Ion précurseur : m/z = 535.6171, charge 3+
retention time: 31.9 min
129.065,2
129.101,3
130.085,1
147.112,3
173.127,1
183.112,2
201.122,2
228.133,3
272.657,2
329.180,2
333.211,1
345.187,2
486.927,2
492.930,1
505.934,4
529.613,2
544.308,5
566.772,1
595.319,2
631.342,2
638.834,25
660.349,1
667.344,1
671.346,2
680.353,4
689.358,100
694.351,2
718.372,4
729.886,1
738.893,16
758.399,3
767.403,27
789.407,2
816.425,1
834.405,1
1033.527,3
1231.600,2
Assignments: y1 = 147.112, y3 = 333.211, y5 = 544.308, y5++ = 272.657, y6 = 631.342, y7 = 718.372, y8 = 789.407, y10 = 1033.527, y11++ = 595.319, y12++ = 638.834, y13++ = 689.358, y14++ = 738.893, y14+++ = 492.930, y15++ = 767.403, b2 = 129.065, b3 = 228.133, b4 = 329.180, b8 = 816.425, y1-H2O = 129.101, y1-NH3 = 130.085, y13-H2O++ = 680.353, y14-H2O++ = 729.886, y15-H2O++ = 758.399, prec-H2O+++ = 529.613, int(VT-CO) = 173.127, int(VT-H2O) = 183.112, int(VT) = 201.122, int(TSR) = 345.187
Suggested sequence: AGVTSRPFASSPNSVK, 0.99
PTMs: none; Precursor mass error: -1.5 ppm; Intensity explained: 93%; Bond coverage: 12 of 15

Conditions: Organisms in this study: Yarrowia lipolytica and Rhodotorula toruloides. Protease for the digest: trypsin. Which fragmentation method? HCD.